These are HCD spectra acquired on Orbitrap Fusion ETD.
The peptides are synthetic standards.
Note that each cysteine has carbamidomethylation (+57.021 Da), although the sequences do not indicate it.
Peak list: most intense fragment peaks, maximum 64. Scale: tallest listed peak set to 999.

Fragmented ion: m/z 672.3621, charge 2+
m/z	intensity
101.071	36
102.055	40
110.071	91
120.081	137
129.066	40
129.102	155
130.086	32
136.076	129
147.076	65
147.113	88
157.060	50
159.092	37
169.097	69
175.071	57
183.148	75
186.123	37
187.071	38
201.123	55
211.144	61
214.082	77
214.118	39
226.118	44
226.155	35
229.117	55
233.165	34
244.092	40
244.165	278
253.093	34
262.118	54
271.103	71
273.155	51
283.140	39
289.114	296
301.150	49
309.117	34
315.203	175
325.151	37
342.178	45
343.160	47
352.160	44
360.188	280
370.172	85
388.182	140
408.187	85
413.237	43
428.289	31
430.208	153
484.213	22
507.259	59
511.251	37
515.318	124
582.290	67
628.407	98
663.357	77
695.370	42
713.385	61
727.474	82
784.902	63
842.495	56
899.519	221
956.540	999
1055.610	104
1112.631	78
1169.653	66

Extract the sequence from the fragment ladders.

The 2+ precursor at m/z 672.3621 corresponds to a neutral mass of 1342.710 Da.

y series read C-terminus first; origin at water plus a proton (19.018):
y1 147.113: +128.095 = K
y2 244.165: +97.052 = P
y3 315.203: +71.038 = A
y4 428.289: +113.086 = L/I
y5 515.318: +87.029 = S
y6 628.407: +113.089 = L/I
y7 727.474: +99.067 = V
y8 842.495: +115.021 = D
y9 899.519: +57.024 = G
y10 956.540: +57.021 = G
y11 1055.610: +99.070 = V
y12 1112.631: +57.021 = G
y13 1169.653: +57.022 = G
Gap from the last y ion to MH+: 174.06 = tentatively S + S

Series: b; read from: N-terminus; start: a proton (1.007):
b2 175.071: +174.064 = tentatively S + S
b ion 289.114: +114.043 = tentatively N, or G + G
b ion 388.182: +99.068 = V

What the steps support is <174.064>GGVGGDVLSLAPK; they leave the rest open. L is written for L/I.

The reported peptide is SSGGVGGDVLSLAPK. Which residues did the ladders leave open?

Gap 174.064 -> SS (174.064)
Calculated mass 1342.709 Da; observed 1342.710 Da.

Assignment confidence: 0.99
Assignments:
ion	m/z
y10	956.54
b4	289.11
a5	360.19
y2	244.17
y9	899.52
y3	315.20
y1-18	129.10
b5	388.18
y5	515.32
y11	1055.61
y6	628.41
y1	147.11
b5-18	370.17
y7	727.47
y12	1112.63
b3-18	214.08
precursor-18^2	663.36
b4-18	271.10
int. AP	169.10
y13	1169.65
a2	147.08
b2	175.07
y8	842.50
int. LS	201.12
b2-18	157.06
int. SGGV	301.15
y8-17^2	413.24
int. GGV	214.12
y2-18	226.16
y1-17	130.09
y4	428.29
b7-18	484.21